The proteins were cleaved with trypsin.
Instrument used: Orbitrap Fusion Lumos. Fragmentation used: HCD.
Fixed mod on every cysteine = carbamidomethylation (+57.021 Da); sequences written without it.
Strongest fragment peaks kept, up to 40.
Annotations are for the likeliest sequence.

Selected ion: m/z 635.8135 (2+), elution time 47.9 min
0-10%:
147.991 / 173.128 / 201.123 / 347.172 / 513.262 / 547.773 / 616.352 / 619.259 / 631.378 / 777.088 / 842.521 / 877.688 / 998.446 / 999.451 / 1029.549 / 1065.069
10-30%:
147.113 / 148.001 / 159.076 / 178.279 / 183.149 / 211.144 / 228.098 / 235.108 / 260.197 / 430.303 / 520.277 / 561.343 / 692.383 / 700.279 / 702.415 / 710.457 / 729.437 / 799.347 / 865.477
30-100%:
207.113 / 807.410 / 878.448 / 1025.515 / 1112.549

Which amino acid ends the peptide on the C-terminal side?
Lysine, i.e. K.

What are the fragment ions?
| m/z | ion |
|---|---|
| 147.113 | y1 |
| 159.076 | b2 |
| 207.113 | int SF-28 |
| 228.098 | b3-18 |
| 235.108 | int SF |
| 260.197 | y2 |
| 430.303 | y4 |
| 513.262 | y9(2+) |
| 547.773 | y10-18(2+) |
| 561.343 | y5 |
| 692.383 | y6 |
| 807.410 | y7 |
| 878.448 | y8 |
| 1025.515 | y9 |
| 1112.549 | y10 |

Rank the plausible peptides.
ASSFADMMGILK
Probability: 99%
Other contenders: none